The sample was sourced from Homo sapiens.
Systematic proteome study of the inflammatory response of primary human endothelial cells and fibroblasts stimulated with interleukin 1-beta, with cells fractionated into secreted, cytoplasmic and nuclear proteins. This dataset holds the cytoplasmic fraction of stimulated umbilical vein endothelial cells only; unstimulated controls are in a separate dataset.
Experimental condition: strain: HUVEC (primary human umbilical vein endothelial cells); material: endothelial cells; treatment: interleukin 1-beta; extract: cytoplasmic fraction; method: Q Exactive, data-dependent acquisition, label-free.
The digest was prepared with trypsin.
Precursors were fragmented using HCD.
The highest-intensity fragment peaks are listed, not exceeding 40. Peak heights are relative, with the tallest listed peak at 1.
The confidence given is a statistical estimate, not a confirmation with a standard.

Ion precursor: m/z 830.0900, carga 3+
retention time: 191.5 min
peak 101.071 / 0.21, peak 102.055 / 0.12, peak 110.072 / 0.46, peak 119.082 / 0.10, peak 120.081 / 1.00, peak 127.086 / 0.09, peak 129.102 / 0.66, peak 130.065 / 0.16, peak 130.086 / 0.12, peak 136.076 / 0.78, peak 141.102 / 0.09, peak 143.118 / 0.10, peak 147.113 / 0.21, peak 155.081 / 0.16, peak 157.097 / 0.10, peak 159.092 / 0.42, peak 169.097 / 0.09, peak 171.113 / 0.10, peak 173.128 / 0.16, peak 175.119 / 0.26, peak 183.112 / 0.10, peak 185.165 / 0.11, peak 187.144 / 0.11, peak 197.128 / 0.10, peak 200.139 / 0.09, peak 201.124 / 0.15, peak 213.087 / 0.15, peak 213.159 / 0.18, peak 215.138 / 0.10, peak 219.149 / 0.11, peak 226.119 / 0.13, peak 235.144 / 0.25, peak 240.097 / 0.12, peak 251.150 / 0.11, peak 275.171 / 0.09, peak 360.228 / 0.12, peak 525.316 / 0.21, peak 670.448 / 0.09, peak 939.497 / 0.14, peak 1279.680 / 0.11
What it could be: {"YVQQEN[+0.9840]FWIGPSSEALIHLGAK": "30%", "YVQQ[+0.9840]ENFWIGPSSEALIHLGAK": "15%", "YVQ[+0.9840]QENFWIGPSSEALIHLGAK": "10%"}
The doubt is over which residue is modified.
Precursor neutral mass: 2487.248 Da
Peak annotations (best match):
peak 101.071 / 0.21 "imm Q", peak 102.055 / 0.12 "imm E", peak 110.072 / 0.46 "imm H", peak 119.082 / 0.10 "?", peak 120.081 / 1.00 "imm F", peak 127.086 / 0.09 "internal GP-CO", peak 129.102 / 0.66 "y1-H2O", peak 130.065 / 0.16 "?", peak 130.086 / 0.12 "y1-NH3", peak 136.076 / 0.78 "imm Y", peak 141.102 / 0.09 "?", peak 143.118 / 0.10 "internal IG-CO", peak 147.113 / 0.21 "y1", peak 155.081 / 0.16 "internal GP", peak 157.097 / 0.10 "?", peak 159.092 / 0.42 "imm W", peak 169.097 / 0.09 "?", peak 171.113 / 0.10 "internal IG", peak 173.128 / 0.16 "?", peak 175.119 / 0.26 "?", peak 183.112 / 0.10 "?", peak 185.165 / 0.11 "?", peak 187.144 / 0.11 "?", peak 197.128 / 0.10 "?", peak 200.139 / 0.09 "y2-H2O", peak 201.124 / 0.15 "y2-NH3", peak 213.087 / 0.15 "?", peak 213.159 / 0.18 "?", peak 215.138 / 0.10 "?", peak 219.149 / 0.11 "?", peak 226.119 / 0.13 "?", peak 235.144 / 0.25 "a2", peak 240.097 / 0.12 "?", peak 251.150 / 0.11 "internal IH", peak 275.171 / 0.09 "y3", peak 360.228 / 0.12 "?", peak 525.316 / 0.21 "y5", peak 670.448 / 0.09 "?", peak 939.497 / 0.14 "?", peak 1279.680 / 0.11 "y13"